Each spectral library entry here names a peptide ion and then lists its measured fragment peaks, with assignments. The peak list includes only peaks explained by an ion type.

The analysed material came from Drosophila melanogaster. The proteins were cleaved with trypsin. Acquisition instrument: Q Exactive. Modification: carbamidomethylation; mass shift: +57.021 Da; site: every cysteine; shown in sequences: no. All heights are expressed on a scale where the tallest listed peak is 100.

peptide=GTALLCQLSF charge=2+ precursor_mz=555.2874
101.070	8	imm(Q)
120.081	100	imm(F)
131.082	5	a2
133.043	18	imm(C(cam))
141.066	20	b2-H2O
159.076	8	b2
166.086	82	y1
212.102	49	b3-H2O
214.153	4	QL-CO internal
230.113	19	b3
235.106	9	y2-H2O
242.150	6	QL internal
253.118	67	y2
274.123	7	LC internal
289.096	64	CQ internal
315.202	10	a4
325.188	7	b4-H2O
343.197	22	b4
402.180	43	LCQ internal
438.269	8	b5-H2O
456.282	7	b5
Confidence: 0.99

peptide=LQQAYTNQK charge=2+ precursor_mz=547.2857
129.102	100	y1-H2O
225.124	33	b2-NH3
242.150	71	b2
389.217	26	y3
482.236	41	y8-NH3^2+
490.258	33	y4
653.324	37	y5
724.355	37	y6
834.408	12	y7-H2O
835.387	42	y7-NH3
852.412	30	y7
Confidence: 0.99

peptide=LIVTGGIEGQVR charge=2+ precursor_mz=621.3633
102.055	3	imm(E)
143.118	8	GI-CO internal
171.112	4	GI internal
173.128	7	VT-CO internal
175.118	20	y1
183.113	5	VT-H2O internal
199.180	77	a2
200.139	25	QV-CO internal
201.124	13	VT internal
227.175	67	b2
228.134	11	QV internal
402.245	12	y3
459.266	19	y4
588.308	30	y5
701.391	4	y6
758.417	26	y7
815.435	74	y8
916.486	100	y9
1015.554	94	y10
Confidence: 0.99